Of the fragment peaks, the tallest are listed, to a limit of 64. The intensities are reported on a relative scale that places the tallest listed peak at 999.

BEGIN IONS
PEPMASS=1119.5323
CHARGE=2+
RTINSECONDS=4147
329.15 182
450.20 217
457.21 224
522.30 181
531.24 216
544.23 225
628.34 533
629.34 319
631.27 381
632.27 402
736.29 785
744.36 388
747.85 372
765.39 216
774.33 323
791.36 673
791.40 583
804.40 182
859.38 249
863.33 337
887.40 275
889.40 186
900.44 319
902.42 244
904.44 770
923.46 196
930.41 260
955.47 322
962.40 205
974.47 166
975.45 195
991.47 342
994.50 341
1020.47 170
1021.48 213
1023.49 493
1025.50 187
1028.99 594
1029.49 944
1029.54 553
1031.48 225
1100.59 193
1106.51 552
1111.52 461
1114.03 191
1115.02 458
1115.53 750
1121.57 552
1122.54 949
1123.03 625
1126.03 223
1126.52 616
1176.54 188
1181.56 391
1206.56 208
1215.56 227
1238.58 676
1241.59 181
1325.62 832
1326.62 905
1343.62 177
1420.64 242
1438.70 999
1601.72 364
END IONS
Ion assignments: 329.15 is y2 | 457.21 is y3 | 544.23 is y4 | 631.27 is y5 | 744.36 is y6 | 859.38 is y7 | 930.41 is y8 | 1601.72 is y14 | 522.30 is b5 | 765.39 is b7 | 923.46 is b9 | 994.50 is b10 | 1122.54 is b11 | 747.85 is b14^2 | 804.40 is b15^2 | 955.47 is b18^2 | 1028.99 is b19^2 | 975.45 is y17-NH3^2 | 1020.47 is b19-NH3^2 | 450.20 is int. SSQF | 1029.49 is b19^2 13C
Possible identities:
* AVTLHDQGTAQWADLSSQFY, 0.99
Elemental formula: C100H144N26O33
Theoretical neutral mass: 2237.0389 Da
Precursor mass error: +5.0 ppm
Bonds covered: 14 of 19
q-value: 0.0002
Taxon: Homo sapiens
Measured neutral mass: 2237.050 Da
Specificity: one end was not made by the enzyme
Order not shown by the fragments: A1-H5, G8-T9

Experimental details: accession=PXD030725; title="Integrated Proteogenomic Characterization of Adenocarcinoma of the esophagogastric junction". Organism(s): Homo sapiens. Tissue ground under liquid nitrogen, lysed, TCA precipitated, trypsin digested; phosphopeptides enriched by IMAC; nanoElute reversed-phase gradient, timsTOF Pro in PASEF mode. Digested with trypsin.